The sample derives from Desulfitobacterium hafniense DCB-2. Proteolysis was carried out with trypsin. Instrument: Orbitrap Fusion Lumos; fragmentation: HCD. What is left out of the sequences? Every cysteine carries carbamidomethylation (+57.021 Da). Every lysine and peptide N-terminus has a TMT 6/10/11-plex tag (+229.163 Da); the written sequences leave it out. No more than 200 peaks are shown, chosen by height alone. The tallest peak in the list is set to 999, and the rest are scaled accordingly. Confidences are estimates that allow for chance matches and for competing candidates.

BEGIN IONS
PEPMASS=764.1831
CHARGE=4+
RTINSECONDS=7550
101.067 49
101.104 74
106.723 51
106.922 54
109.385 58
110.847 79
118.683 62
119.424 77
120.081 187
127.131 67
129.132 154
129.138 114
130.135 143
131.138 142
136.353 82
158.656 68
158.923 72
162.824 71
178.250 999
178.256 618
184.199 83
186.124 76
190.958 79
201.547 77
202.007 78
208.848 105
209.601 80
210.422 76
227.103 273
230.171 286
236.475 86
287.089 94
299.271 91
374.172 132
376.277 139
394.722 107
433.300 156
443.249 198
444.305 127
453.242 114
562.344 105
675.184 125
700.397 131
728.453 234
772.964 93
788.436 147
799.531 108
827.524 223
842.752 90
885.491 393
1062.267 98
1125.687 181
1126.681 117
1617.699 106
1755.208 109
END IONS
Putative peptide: TIVQGVLGQAPELFPEFLPPEEGK
Certainty: fairly high
Mods: only the fixed ones; Precursor mass error: +4.7 ppm; Matched intensity: 44%; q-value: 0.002; Protein's organism: Desulfitobacterium hafniense; Observed mass: 3052.703 Da
Fragment annotation: y6 885.491; tag ion 230.171; b5 728.453; b6 827.524; y6++ 443.249; imm. F 120.081; b9 1125.687; y2 433.300; tag reporter 129.132; y5 788.436; tag reporter 130.135; tag reporter 131.138; y1 376.277; int(FPE) 374.172; b2 444.305; b9 M+1 1126.681; tag reporter 129.138; a6 799.531; y5++ 394.722; y3 562.344; tag reporter 127.131